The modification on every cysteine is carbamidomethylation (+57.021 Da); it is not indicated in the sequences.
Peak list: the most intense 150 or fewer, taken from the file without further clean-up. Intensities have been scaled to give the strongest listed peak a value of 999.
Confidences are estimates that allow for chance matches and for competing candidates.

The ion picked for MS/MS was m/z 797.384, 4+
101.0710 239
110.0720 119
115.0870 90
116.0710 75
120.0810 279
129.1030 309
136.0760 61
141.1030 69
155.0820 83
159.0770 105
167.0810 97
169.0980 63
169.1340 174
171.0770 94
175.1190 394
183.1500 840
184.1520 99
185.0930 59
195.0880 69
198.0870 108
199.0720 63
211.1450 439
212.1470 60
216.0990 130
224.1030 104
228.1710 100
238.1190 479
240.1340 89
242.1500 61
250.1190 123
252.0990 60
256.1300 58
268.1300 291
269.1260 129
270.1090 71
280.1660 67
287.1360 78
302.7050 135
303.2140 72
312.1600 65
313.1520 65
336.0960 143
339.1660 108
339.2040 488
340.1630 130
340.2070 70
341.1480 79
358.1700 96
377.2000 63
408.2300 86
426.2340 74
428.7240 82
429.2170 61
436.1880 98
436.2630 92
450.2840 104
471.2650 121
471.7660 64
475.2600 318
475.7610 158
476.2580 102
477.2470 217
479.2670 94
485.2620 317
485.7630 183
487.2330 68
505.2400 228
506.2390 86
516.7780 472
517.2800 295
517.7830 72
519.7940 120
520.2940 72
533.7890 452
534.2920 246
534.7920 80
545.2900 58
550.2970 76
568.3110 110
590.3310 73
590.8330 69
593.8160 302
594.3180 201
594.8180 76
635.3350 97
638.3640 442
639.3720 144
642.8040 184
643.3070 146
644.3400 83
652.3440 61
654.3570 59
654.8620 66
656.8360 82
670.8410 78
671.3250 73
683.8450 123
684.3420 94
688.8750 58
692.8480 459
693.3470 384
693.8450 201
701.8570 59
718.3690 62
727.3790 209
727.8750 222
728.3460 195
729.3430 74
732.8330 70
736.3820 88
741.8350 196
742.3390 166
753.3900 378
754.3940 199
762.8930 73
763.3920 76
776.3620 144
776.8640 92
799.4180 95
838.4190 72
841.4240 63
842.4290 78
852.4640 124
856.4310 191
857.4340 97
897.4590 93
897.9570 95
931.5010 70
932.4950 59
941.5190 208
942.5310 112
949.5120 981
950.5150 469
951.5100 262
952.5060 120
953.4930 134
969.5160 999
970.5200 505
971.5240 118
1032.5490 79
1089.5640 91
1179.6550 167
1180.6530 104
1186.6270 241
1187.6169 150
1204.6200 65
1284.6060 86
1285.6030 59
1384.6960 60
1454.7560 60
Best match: KLGHSEFGLPIQSAAPS[Phospho]TPGT[Phospho]PVDSTFKR at M+1
Est. probability: 70%
Runners-up: KLGHSEFGLPIQS[Phospho]AAPSTPGT[Phospho]PVDSTFKR at M+1 (15%); KLGHSEFGLPIQSAAPST[Phospho]PGT[Phospho]PVDSTFKR at M+1 (10%)
Too few site-determining ions to place the modification firmly.
From protein: Acetyl-CoA carboxylase (NCU08535, Q7SBL5); Residues: 1133-1161; Organism: Neurospora crassa; Precursor neutral mass: 3185.507 Da (M+1 peak)
Fragment matches (best match): 101.0710 [Imm-Q], 110.0720 [Imm-H], 120.0810 [Imm-F], 141.1030 [b3-H2O++], 155.0820 [PG internal], 159.0770 [SA internal], 169.0980 [AP internal], 175.1190 [y1], 183.1500 [LP-CO internal], 184.1520 [LP-CO internal isotope], 195.0880 [GH internal], 198.0870 [QS-H2O internal], 211.1450 [LP internal], 212.1470 [LP internal isotope], 216.0990 [QS internal], 238.1190 [TPG-H2O internal], 240.1340 [AAP internal], 242.1500 [IQ internal], 256.1300 [TPG internal], 269.1260 [QSA-H2O internal], 287.1360 [QSA internal], 303.2140 [y2], 336.0960 [APS[Phospho] internal], 339.2040 [PIQ internal], 340.2070 [PIQ internal isotope], 358.1700 [QSAA internal], 377.2000 [y6++], 426.2340 [PIQS internal], 428.7240 [b8++], 436.2630 [b4], 450.2840 [y3], 475.2600 [y8++], 475.7610 [y8++ isotope], 476.2580 [y8++ 2nd isotope], 485.2620 [b9++], 485.7630 [b9++ isotope], 516.7780 [y9-H3PO4++], 517.2800 [y9-H3PO4++ isotope], 517.7830 [y9-H3PO4++ 2nd isotope], 533.7890 [b10++], 534.2920 [b10++ isotope], 534.7920 [b10++ 2nd isotope], 545.2900 [b16+++], 568.3110 [PIQSAA internal], 590.3310 [b11++], 590.8330 [b11++ isotope], 593.8160 [y11-H3PO4++], 594.3180 [y11-H3PO4++ isotope], 594.8180 [y11-H3PO4++ 2nd isotope], 638.3640 [y5], 639.3720 [y5 isotope], 642.8040 [y11++], 643.3070 [y11++ isotope], 644.3400 [y12-H3PO4++], 652.3440 [b6], 654.3570 [b12++], 654.8620 [b12++ isotope], 688.8750 [b13-H2O++], 753.3900 [y6], 754.3940 [y6 isotope], 776.3620 [y14-H3PO4++], 776.8640 [y14-H3PO4++ isotope], 799.4180 [b7], 838.4190 [b8-H2O], 852.4640 [y7], 856.4310 [b8], 857.4340 [b8 isotope], 931.5010 [y8-H2O], 941.5190 [a9], 949.5120 [y8], 950.5150 [y8 isotope], 951.5100 [y8 2nd isotope], 952.5060 [y8 3rd isotope], 969.5160 [b9], 970.5200 [b9 isotope], 971.5240 [b9 2nd isotope], 1032.5490 [y9-H3PO4], 1089.5640 [y10-H3PO4], 1179.6550 [b11], 1180.6530 [b11 isotope], 1186.6270 [y11-H3PO4], 1284.6060 [y11], 1285.6030 [y11 isotope]

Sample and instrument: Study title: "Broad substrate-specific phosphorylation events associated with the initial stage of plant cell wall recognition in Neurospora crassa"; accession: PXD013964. Sample species: Neurospora crassa. Conditions of this sample: strain: FGSC 2489; genotype: wild type; medium: Vogel's salts, pre-grown on 2% sucrose; treatment: D-xylose; dose: 2 mM; time: 2 minute; extract: IMAC phosphopeptide enrichment. The protein sample was treated with trypsin for digestion. Mass spectrometer used: Q Exactive.